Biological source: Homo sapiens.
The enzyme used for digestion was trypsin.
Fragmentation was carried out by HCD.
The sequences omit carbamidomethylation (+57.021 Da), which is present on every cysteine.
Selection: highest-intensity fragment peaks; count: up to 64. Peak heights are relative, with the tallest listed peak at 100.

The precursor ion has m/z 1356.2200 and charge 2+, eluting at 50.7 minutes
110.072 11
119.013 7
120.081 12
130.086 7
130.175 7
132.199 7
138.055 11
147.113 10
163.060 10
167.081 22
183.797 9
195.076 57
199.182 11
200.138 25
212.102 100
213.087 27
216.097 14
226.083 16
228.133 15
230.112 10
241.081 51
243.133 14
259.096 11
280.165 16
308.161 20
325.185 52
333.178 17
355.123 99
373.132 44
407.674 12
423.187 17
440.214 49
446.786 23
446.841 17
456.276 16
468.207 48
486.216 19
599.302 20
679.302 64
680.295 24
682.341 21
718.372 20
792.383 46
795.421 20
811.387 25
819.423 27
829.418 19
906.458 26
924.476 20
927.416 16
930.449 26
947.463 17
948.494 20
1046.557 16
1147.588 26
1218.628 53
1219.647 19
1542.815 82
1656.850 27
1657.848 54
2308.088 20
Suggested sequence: EENIQTLLINPNIATVQTSQGLADK with an M+1 precursor
Certainty: 0.80
Other contenders: EENIQ(deam)TLLINPNIATVQTSQGLADK (0.05); another sequence or form (0.15)
The 1 Da shift has two readings: isotope or deamidation.
Protein: Multifunctional protein CAD (CAD, P27708); Location: 425-449; Taxon: Homo sapiens; Measured neutral mass: 2710.425 Da (M+1 peak)
Peaks accounted for for the leading candidate:
y1-NH3: 130.086
y1: 147.113
b2-H2O: 241.081
b2: 259.096
int INP: 325.185
y3: 333.178
b3-H2O: 355.123
b3: 373.132
b4-H2O: 468.207
b4: 486.216
y7: 718.372
b7-NH3: 811.387
y8: 819.423
b8-NH3: 924.476
y9-NH3: 930.449
y9: 947.463
y10: 1046.557
y11: 1147.588
y12: 1218.628
y15: 1542.815
y16: 1656.850
y16 isotope: 1657.848